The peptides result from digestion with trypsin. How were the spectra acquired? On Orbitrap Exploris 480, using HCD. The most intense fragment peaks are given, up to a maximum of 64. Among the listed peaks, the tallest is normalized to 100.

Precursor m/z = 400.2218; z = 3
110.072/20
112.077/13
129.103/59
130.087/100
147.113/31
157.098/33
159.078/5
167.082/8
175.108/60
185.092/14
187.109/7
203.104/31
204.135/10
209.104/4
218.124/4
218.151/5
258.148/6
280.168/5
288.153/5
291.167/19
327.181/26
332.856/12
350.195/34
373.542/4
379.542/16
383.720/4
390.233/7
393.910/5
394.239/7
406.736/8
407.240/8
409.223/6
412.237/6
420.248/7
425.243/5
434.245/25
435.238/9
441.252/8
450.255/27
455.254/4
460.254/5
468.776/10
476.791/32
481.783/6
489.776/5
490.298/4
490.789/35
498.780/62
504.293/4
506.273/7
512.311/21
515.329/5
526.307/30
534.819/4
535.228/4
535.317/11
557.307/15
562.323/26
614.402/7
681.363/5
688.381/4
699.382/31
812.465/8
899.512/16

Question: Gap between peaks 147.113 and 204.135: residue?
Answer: A gap of 57.022 fits glycine (G), residue mass 57.021.

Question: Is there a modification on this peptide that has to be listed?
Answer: No modification to report.

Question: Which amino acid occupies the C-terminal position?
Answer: Lysine, K.

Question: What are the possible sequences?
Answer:
1) TTPSLHATVSGK, probability 99%

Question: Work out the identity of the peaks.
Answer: imm(H) at 110.07 | y1-18 at 129.10 | y1-17 at 130.09 | y1 at 147.11 | a2 at 175.11 | b2-18 at 185.09 | y2-17 at 187.11 | b2 at 203.10 | y2 at 204.14 | int HA at 209.10 | y3 at 291.17 | y10(3+) at 332.86 | y7(2+) at 350.20 | y4 at 390.23 | y8(2+) at 406.74 | int SLHA at 409.22 | int PSLH at 435.24 | y9-18(2+) at 441.25 | y9(2+) at 450.26 | y10-18(2+) at 489.78 | y10(2+) at 498.78 | int PSLHA at 506.27 | y6 at 562.32 | y7 at 699.38 | y8 at 812.47